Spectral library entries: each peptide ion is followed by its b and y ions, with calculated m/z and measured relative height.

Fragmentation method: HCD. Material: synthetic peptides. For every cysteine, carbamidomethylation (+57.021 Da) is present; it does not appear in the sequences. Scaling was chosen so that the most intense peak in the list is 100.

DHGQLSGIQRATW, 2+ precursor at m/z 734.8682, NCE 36
205.097 3 y1
253.093 100 b2
306.145 3 y2
310.115 26 b3
438.173 21 b4
533.283 4 y4
546.781 2 b10^2+
551.257 5 b5
582.299 1 b11^2+
632.823 1 b12^2+
661.342 4 y5
677.355 3 y12^2+
774.426 2 y6
831.447 11 y7
918.479 24 y8
1031.563 16 y9
1159.622 7 y10
1216.643 24 y11

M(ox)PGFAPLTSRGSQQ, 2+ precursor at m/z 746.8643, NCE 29
147.076 4 y1
245.095 16 b2
302.117 6 b3
449.185 15 b4
487.257 12 y9^2+
520.222 26 b5
522.775 3 y10^2+
575.290 2 y5
662.322 5 y6
673.347 9 y13^2+
673.830 6 b13^2+
763.369 9 y7
876.453 4 y8
973.506 100 y9
1044.543 34 y10
1191.612 10 y11
1248.633 12 y12
1345.686 4 y13
1346.652 3 b13

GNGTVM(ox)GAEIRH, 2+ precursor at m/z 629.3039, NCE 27
156.077 49 y1
172.072 11 b2
229.093 9 b3
312.178 35 y2
330.141 14 b4
415.203 14 y7^2+
425.262 25 y3
464.737 28 y8^2+
515.261 18 y9^2+
543.772 48 y10^2+
551.769 7 b11^2+
554.305 32 y4
600.793 9 y11^2+
625.342 10 y5
682.363 94 y6
829.398 100 y7
928.467 43 y8
1086.536 14 y10
1102.531 28 b11

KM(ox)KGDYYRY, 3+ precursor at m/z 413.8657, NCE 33
182.081 5 y1
276.138 6 b2
288.644 3 b5^2+
332.658 2 y4^2+
338.182 49 y2
461.254 2 b4
482.730 14 y7^2+
501.246 100 y3
556.247 4 y8^2+
576.281 2 b5
664.309 54 y4
779.336 13 y5
836.357 54 y6
964.452 2 y7

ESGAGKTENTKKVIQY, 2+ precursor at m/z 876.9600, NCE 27
310.140 32 y2
423.224 14 y3
530.257 9 b6
616.318 14 b12^2+
631.305 5 b7
650.387 14 y5
665.852 27 b13^2+
704.893 14 y12^2+
722.394 64 b14^2+
760.347 5 b8
768.923 18 y14^2+
786.423 100 b15^2+
812.439 14 y15^2+
993.573 5 y8
1103.533 9 b11
1122.615 5 y9
1223.663 14 y10
1231.628 9 b12
1330.696 14 b13
1443.780 18 b14

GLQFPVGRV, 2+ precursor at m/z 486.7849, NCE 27
171.113 15 b2
264.169 14 y5^2+
299.171 41 b3
331.209 6 y3
337.703 2 y6^2+
401.732 4 y7^2+
430.277 4 y4
446.240 7 b4
527.330 100 y5
674.398 50 y6
802.457 11 y7

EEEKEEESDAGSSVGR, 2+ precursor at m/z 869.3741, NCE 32
175.119 6 y1
232.140 10 y2
259.092 19 b2
388.135 9 b3
418.241 10 y4
505.273 8 y5
516.230 10 b4
562.294 28 y6
633.331 62 y7
645.273 17 b5
675.810 44 y13^2+
740.332 35 y14^2+
748.358 21 y8
774.315 11 b6
835.390 57 y9
903.358 7 b7
964.433 59 y10
1093.476 96 y11
1105.417 11 b9
1222.518 100 y12
1350.613 12 y13
1479.656 7 y14

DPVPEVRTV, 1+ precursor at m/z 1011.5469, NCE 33
375.235 2 y3
474.303 11 y4
700.399 4 y6
896.520 100 y8

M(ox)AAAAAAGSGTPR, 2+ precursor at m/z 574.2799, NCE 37
175.119 5 y1
219.080 100 b2
272.172 14 y2
290.117 65 b3
323.169 2 y7^2+
361.154 20 b4
373.219 2 y3
430.241 5 y4
432.191 9 b5
503.228 3 b6
517.273 7 y5
574.294 44 y6
645.331 48 y7
716.369 69 y8
787.406 76 y9
858.443 87 y10
929.480 53 y11
1000.517 12 y12